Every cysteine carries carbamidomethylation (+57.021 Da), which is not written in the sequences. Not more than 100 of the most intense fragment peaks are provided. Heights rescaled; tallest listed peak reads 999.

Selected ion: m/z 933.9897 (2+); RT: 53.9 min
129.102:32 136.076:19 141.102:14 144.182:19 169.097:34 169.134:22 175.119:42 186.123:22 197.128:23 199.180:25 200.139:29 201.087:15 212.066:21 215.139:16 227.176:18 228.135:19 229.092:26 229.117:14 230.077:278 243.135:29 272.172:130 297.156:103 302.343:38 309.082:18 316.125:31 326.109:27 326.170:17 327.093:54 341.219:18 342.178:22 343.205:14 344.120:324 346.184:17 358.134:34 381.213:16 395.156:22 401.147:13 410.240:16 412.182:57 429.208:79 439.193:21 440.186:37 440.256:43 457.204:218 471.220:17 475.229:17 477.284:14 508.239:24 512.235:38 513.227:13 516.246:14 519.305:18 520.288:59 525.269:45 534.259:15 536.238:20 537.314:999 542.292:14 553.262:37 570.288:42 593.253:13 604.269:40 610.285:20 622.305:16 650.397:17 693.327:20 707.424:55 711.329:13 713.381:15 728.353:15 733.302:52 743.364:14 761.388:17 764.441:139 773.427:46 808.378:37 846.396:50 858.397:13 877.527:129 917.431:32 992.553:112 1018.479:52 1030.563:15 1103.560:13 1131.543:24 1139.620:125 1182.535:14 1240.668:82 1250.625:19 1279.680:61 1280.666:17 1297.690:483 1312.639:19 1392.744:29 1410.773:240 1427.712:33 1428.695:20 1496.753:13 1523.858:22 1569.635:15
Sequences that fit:
  DNNLLGTFDLGGIPPAPR (confidence 99%)
Chemical formula: C83H131N23O26; Monoisotopic mass: 1865.9636 Da; Cleavages seen: 16 of 17; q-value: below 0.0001
Interpreted peaks:
m/z 141.102: internal PA-CO
m/z 169.097: internal PA
m/z 175.119: y1
m/z 199.180: internal LL-CO
m/z 200.139: internal NL-CO
m/z 212.066: b2-H2O
m/z 227.176: internal LL
m/z 228.135: internal NL
m/z 229.092: internal NN
m/z 229.117: internal DL
m/z 230.077: b2
m/z 272.172: y2
m/z 316.125: a3
m/z 326.109: b3-H2O
m/z 327.093: b3-NH3
m/z 341.219: internal NLL
m/z 342.178: internal NNL
m/z 343.205: y3
m/z 344.120: b3
m/z 429.208: a4
m/z 439.193: b4-H2O
m/z 457.204: b4
m/z 520.288: y5-NH3
m/z 537.314: y5
m/z 542.292: a5
m/z 553.262: b5-NH3
m/z 570.288: b5
m/z 610.285: b6-NH3
m/z 650.397: y6
m/z 707.424: y7
m/z 711.329: b7-NH3
m/z 728.353: b7
m/z 764.441: y8
m/z 858.397: b8-NH3
m/z 877.527: y9
m/z 992.553: y10
m/z 1139.620: y11
m/z 1240.668: y12
m/z 1279.680: y13-H2O
m/z 1280.666: y13-NH3
m/z 1297.690: y13
m/z 1410.773: y14
m/z 1427.712: b14
m/z 1523.858: y15

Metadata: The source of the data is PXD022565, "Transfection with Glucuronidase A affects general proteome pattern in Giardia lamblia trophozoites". Sample species: Giardia duodenalis assemblage B. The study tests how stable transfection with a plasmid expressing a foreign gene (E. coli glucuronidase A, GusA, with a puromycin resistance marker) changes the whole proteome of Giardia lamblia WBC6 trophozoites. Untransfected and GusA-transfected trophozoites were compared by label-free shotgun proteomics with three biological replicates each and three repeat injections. Conditions of this sample: strain: WBC6; material: trophozoites; genotype: wild type (untransfected); medium: modified TYI-S-33. The enzyme used for digestion was trypsin. Spectra were recorded on Q Exactive HF using HCD fragmentation.